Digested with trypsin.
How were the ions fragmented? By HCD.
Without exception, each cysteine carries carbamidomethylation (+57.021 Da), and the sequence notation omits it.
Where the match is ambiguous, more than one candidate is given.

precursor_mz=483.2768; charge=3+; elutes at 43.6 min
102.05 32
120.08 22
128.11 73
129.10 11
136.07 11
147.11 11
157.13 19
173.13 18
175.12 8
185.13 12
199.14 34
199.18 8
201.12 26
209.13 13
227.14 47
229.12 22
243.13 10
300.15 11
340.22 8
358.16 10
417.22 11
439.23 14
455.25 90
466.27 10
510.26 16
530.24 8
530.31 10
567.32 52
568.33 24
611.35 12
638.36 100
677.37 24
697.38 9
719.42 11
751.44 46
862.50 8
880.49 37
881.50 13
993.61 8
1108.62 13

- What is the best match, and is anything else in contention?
  1) [Acetyl]-LALDIEIATYRK	secure

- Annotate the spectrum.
  y1 +K at 147.11, y3 +YR at 466.27, y4 +T at 567.32, y5 +A at 638.36, y6 +I at 751.44, y7 +E at 880.49, y10^2 +LDI at 611.35, b2 +[Acetyl]-LA at 227.14, b3 +L at 340.22, b4 +D at 455.25, b5 +I at 568.33, b6 +E at 697.38, b8 +IA at 881.50, y1-H2O at 129.10, b2-H2O at 209.13, a1 at 128.11, a2 at 199.14, internal-AL-CO at 157.13, internal-AL at 185.13, internal-LD-CO at 201.12, internal-LD at 229.12, internal-IE at 243.13, internal-ALD at 300.15, internal-DIE at 358.16, immonium E at 102.05, immonium Y at 136.07

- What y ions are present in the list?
  y1, y3, y4, y5, y6, y7 and y10.

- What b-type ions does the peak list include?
  b2, b3, b4, b5, b6 and b8.

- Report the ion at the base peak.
  The peak at m/z 638.36 is assigned to y5, which represents the last 5 residues (ATYRK), charge 1+.

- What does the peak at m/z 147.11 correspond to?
  m/z 147.11: y1, the last residue (K), charge 1+.